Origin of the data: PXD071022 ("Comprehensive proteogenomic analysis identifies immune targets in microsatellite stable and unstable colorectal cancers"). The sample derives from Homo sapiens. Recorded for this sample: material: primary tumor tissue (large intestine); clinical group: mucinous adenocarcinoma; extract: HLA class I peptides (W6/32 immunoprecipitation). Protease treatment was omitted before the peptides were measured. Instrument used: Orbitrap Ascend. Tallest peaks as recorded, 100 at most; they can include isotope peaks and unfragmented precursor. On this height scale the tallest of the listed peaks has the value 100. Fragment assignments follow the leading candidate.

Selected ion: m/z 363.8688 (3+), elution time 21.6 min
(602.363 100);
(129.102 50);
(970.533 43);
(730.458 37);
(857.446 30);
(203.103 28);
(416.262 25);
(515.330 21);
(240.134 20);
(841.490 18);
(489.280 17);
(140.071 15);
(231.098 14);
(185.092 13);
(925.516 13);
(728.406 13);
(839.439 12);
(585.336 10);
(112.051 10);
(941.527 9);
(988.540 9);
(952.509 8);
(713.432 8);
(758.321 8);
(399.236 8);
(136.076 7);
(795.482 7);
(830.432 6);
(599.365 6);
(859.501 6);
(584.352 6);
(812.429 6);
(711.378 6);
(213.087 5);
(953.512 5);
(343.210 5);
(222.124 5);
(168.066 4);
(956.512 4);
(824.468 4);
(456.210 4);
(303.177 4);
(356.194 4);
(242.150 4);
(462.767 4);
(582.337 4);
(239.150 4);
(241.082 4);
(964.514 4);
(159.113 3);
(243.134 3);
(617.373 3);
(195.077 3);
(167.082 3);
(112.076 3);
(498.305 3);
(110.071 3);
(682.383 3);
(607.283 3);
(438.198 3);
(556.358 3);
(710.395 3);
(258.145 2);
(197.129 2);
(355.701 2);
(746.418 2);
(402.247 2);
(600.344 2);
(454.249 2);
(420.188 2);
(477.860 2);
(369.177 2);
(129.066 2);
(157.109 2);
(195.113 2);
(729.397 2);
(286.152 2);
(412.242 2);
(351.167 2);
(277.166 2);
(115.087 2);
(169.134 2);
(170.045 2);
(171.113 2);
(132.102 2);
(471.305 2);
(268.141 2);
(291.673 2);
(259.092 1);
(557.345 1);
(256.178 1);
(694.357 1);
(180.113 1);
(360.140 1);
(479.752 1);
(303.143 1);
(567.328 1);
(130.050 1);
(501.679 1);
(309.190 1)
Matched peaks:
y1 +I: 132.102
y3 +RQ: 416.262
y4 +V: 515.330
y5 +S: 602.363
y6 +K: 730.458
y7 +E: 859.501
y8 +E: 988.540
b2 +TE: 231.098
b3 +E: 360.140
b7: 830.432
b8^2+ +Q: 479.752
y2-H2O: 242.150
y2-NH3: 243.134
y3-NH3: 399.236
y4-NH3: 498.305
y5-H2O: 584.352
y5-NH3: 585.336
y6-NH3: 713.432
y7-H2O: 841.490
y8-H2O: 970.533
b2-H2O: 213.087
b7-H2O: 812.429
a2: 203.103
internal EK-H2O: 240.134
internal EE-H2O: 241.082
internal VR: 256.178
internal EK: 258.145
internal EE: 259.092
internal SVR: 343.210
internal KSVR: 471.305
Call: TEEKSVRQI
Assignment confidence: almost certain
Modifications: none | Chemical formula: C45H80N14O17 | Monoisotopic mass: 1088.5826 Da | Precursor error: +1.8 ppm | Share of listed intensity explained: 52% | Bond coverage: 8 of 8 | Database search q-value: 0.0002 | Measured neutral mass: 1088.585 Da | Stretches of unproven order: none